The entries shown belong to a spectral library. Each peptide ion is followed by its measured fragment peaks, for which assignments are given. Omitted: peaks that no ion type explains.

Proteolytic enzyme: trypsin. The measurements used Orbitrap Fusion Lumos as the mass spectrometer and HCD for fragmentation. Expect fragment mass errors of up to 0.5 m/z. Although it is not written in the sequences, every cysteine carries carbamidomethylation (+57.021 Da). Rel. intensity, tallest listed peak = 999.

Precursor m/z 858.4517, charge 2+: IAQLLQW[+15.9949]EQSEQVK
m/z 147.12 relInt 180 id y1 / m/z 185.16 relInt 227 id b2 / m/z 246.25 relInt 143 id y2 / m/z 313.20 relInt 999 id b3 / m/z 374.24 relInt 109 id y3
m/z 398.32 relInt 169 id a4 / m/z 426.31 relInt 462 id b4 / m/z 427.28 relInt 126 id b4 13C / m/z 503.42 relInt 139 id y4 / m/z 539.42 relInt 170 id b5
m/z 590.35 relInt 241 id y5 / m/z 667.37 relInt 98 id b6 / m/z 701.36 relInt 103 id y6-NH3 / m/z 718.41 relInt 196 id y6 / m/z 841.53 relInt 202 id a7
m/z 847.45 relInt 290 id y7 / m/z 848.47 relInt 117 id y7 13C / m/z 1049.51 relInt 614 id y8 / m/z 1050.50 relInt 299 id y8 13C / m/z 1159.59 relInt 131 id y9-H2O
m/z 1160.56 relInt 473 id y9-NH3 / m/z 1161.54 relInt 242 id y9-NH3 13C / m/z 1177.59 relInt 753 id y9 / m/z 1178.60 relInt 338 id y9 13C / m/z 1290.65 relInt 739 id y10
m/z 1291.62 relInt 377 id y10 13C / m/z 1403.79 relInt 296 id y11 / m/z 1404.74 relInt 213 id y11 13C
Estimated confidence: 0.90

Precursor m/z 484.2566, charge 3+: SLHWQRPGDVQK
m/z 147.10 relInt 411 id y1 / m/z 173.12 relInt 690 id a2 / m/z 183.10 relInt 329 id b2-H2O / m/z 201.11 relInt 369 id b2 / m/z 267.05 relInt 999 id y7³⁺
m/z 338.22 relInt 390 id b3 / m/z 417.72 relInt 728 id y10³⁺ / m/z 539.27 relInt 501 id b9²⁺ / m/z 557.44 relInt 561 id y9²⁺ / m/z 626.10 relInt 630 id y10²⁺
Estimated confidence: 0.99

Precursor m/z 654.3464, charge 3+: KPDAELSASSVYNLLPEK
m/z 147.19 relInt 141 id y1 / m/z 373.29 relInt 999 id y3 / m/z 374.29 relInt 194 id y3 13C / m/z 412.28 relInt 85 id b4 / m/z 486.39 relInt 280 id y4
m/z 487.37 relInt 102 id y4 13C / m/z 541.39 relInt 123 id b5 / m/z 599.45 relInt 114 id y5 / m/z 636.39 relInt 239 id b6-H2O / m/z 713.50 relInt 283 id y6
m/z 714.50 relInt 91 id y6 13C / m/z 723.47 relInt 158 id b7-H2O / m/z 738.72 relInt 132 id b14²⁺ / m/z 741.45 relInt 154 id b7 / m/z 812.46 relInt 172 id b8
m/z 813.46 relInt 85 id b8 13C / m/z 876.52 relInt 539 id y7 / m/z 877.51 relInt 298 id y7 13C / m/z 899.53 relInt 76 id b9 / m/z 968.50 relInt 305 id b10-H2O
m/z 969.55 relInt 144 id b10-H2O 13C / m/z 975.60 relInt 101 id y8 / m/z 986.51 relInt 173 id b10 / m/z 987.50 relInt 101 id b10 13C / m/z 1062.63 relInt 91 id y9
m/z 1067.57 relInt 93 id b11-H2O / m/z 1085.59 relInt 168 id b11 / m/z 1086.61 relInt 109 id b11 13C
Estimated confidence: 0.99

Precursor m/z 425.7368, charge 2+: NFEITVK
m/z 147.18 relInt 738 id y1 / m/z 234.24 relInt 999 id a2 / m/z 245.17 relInt 282 id b2-NH3 / m/z 246.25 relInt 417 id y2 / m/z 262.19 relInt 280 id b2
m/z 347.28 relInt 681 id y3 / m/z 391.20 relInt 272 id b3 / m/z 460.36 relInt 881 id y4 / m/z 461.37 relInt 271 id y4 13C / m/z 571.37 relInt 433 id y5-H2O
m/z 589.40 relInt 878 id y5 / m/z 590.35 relInt 352 id y5 13C / m/z 736.41 relInt 254 id y6
Estimated confidence: 0.99